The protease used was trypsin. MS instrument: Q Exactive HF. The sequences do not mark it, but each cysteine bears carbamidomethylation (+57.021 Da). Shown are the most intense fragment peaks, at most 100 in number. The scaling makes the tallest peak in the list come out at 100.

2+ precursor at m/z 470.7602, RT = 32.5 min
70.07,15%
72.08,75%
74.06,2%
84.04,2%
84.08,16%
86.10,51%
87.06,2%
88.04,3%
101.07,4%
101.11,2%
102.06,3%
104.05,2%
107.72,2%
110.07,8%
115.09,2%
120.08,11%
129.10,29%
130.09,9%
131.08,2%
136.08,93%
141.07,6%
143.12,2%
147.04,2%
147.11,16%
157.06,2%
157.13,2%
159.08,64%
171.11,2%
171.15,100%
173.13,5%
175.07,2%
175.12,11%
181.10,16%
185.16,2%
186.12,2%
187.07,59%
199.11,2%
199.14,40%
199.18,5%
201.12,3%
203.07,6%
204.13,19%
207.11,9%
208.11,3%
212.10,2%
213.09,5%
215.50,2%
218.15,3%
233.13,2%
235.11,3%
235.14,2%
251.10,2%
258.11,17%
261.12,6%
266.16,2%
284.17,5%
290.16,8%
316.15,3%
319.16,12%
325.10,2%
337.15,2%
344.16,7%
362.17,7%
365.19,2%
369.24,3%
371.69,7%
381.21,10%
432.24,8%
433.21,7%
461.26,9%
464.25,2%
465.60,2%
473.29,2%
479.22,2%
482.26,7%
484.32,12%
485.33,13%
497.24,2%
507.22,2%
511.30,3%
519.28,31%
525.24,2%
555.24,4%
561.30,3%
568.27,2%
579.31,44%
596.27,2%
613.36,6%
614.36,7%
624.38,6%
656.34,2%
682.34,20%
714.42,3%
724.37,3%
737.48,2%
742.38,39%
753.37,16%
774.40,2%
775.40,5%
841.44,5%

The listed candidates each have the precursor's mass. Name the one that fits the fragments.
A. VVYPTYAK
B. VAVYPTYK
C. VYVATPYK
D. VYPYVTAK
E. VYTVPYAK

A
b and y ions that find a matching peak: 10 for A, 3 for B, 4 for C, 3 for D and 4 for E.

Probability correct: 0.99
Labelled peaks: a2 = 171.15, immonium Y = 136.08, immonium V = 72.08, y5 = 579.31, b2 = 199.14, y6 = 742.38, y1-H2O = 129.10, PT-H2O internal = 181.10, y1 = 147.11, immonium K-NH3 = 84.08, immonium P = 70.07, y3 = 381.21, YA-CO internal = 207.11, y1-NH3 = 130.09, y5++ = 290.16, PTYA internal = 433.21, y4 = 482.26, y6++ = 371.69, YPT internal = 362.17, YPT-H2O internal = 344.16, YP internal = 261.12, y7 = 841.44, y2-NH3 = 201.12, YA internal = 235.11, y5-H2O = 561.30, y2 = 218.15, YP-CO internal = 233.13, YPTY internal = 525.24, PT internal = 199.11, PT-CO internal = 171.11, immonium T = 74.06, y4-H2O = 464.25, immonium K = 101.11
Apparently also in the isolation window: DAAYSLDGK, charge 2, m/z 470.22; its peaks: b2 = 187.07, y2 = 204.13, b3 = 258.11, y3 = 319.16, y4 = 432.24, y5 = 519.28, y6 = 682.34, y7 = 753.37